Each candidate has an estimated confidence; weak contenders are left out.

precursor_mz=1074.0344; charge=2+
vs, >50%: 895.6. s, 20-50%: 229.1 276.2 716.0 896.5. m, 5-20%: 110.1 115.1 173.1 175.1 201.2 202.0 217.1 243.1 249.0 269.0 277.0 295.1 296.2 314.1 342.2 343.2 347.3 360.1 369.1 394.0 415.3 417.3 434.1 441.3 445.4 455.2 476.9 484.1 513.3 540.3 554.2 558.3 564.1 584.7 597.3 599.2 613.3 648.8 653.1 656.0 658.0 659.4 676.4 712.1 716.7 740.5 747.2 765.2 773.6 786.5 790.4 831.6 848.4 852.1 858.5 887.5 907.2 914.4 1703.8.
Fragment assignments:
| m/z | ion |
|---|---|
| 175.1 | y1 +R |
| 434.1 | y3 +QM |
| 676.4 | y5 +LE |
| 747.2 | y6 +A |
| 848.4 | y7 +T |
| 852.1 | y14++ |
| 217.1 | b2 +DT |
| 314.1 | b3 +P |
| 445.4 | b4 +M |
| 558.3 | b5 +L |
| 659.4 | y5-NH3 |
| 786.5 | y13-H2O++ |
| 296.2 | b3-H2O |
| 540.3 | b5-H2O |
| 653.1 | b6-H2O |
| 417.3 | a4 or y3-NH3 |
| 110.1 | Imm-H |
Assignment: DTPMLLYLNTHTALEQMR [very high, 99%]
Modified residues: none
Chemical formula: C93H151N25O29S2
Matched intensity: 23%
Bonds covered: 9 of 17
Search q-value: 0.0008
Measured neutral mass: 2146.054 Da
Stretches of unproven order: D1-T2, L6-H11, L14-E15, Q16-M17

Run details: The data also support Vero E6 genome annotation and spectral libraries for DIA and PRM assays of viral proteins. Proteins were subjected to digestion with trypsin. The spectra were recorded on Orbitrap Fusion Lumos. Fragment m/z values are accurate only to about 0.5.